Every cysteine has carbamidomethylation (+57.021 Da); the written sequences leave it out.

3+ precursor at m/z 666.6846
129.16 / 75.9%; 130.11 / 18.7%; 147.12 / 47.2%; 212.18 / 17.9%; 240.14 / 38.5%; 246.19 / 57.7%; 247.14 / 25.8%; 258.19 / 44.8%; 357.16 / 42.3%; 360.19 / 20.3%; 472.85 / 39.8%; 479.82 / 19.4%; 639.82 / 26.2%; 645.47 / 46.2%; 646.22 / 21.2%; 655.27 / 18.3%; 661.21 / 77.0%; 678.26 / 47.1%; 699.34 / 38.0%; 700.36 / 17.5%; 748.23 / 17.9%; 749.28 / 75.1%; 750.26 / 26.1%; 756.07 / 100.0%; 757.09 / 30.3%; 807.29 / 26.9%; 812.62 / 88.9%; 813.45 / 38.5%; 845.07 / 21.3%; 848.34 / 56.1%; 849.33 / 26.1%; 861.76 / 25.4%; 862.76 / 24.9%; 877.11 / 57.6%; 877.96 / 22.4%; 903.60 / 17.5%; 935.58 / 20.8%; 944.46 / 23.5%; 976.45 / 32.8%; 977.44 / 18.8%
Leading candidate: KM(ox)VLPNLLEHETMAEVK, very high
Theoretical neutral mass: 1997.0326 Da | Error: -0.3 ppm | Backbone bonds with an ion: 9 of 16 | Measured neutral mass: 1997.032 Da | Stretches of unproven order: V3-L4, P5-N6, L7-E9, T12-E15
Assignments:
129.16 / 75.9% [y1-H2O]; 130.11 / 18.7% [unknown]; 147.12 / 47.2% [y1]; 212.18 / 17.9% [unknown]; 240.14 / 38.5% [unknown]; 246.19 / 57.7% [y2]; 247.14 / 25.8% [unknown]; 258.19 / 44.8% [unknown]; 357.16 / 42.3% [b3-H2O or y3-H2O]; 360.19 / 20.3% [unknown]; 472.85 / 39.8% [y8++]; 479.82 / 19.4% [unknown]; 639.82 / 26.2% [unknown]; 645.47 / 46.2% [unknown]; 646.22 / 21.2% [unknown]; 655.27 / 18.3% [unknown]; 661.21 / 77.0% [unknown]; 678.26 / 47.1% [y6]; 699.34 / 38.0% [b6]; 700.36 / 17.5% [b6 M+1]; 748.23 / 17.9% [unknown]; 749.28 / 75.1% [unknown]; 750.26 / 26.1% [unknown]; 756.07 / 100.0% [y13++]; 757.09 / 30.3% [unknown]; 807.29 / 26.9% [y7]; 812.62 / 88.9% [y14++ or b14++]; 813.45 / 38.5% [unknown]; 845.07 / 21.3% [unknown]; 848.34 / 56.1% [unknown]; 849.33 / 26.1% [unknown]; 861.76 / 25.4% [y15++]; 862.76 / 24.9% [unknown]; 877.11 / 57.6% [b15++]; 877.96 / 22.4% [unknown]; 903.60 / 17.5% [unknown]; 935.58 / 20.8% [y16++]; 944.46 / 23.5% [y8]; 976.45 / 32.8% [unknown]; 977.44 / 18.8% [unknown]

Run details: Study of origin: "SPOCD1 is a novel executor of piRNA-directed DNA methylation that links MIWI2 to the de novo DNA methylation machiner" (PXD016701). The sample under study is from Mus musculus. The study asks how the piRNA-guided protein MIWI2 directs de novo DNA methylation of young transposable elements in male foetal germ cells. Anti-HA affinity purifications from foetal testes of mice carrying HA-tagged SPOCD1 were compared with the same purification from wild-type testes to find SPOCD1-associated proteins, with lysates treated with benzonase. Sample details: material: foetal testis; time: embryonic day 16.5; genotype: Spocd1 HA-tagged (Spocd1HA/+); treatment: benzonase; extract: anti-HA immunoprecipitation. Protease for the digest: trypsin. Recorded with HCD fragmentation (instrument: Orbitrap Fusion Lumos). Low-resolution MS/MS; allow 0.5 m/z on fragment masses.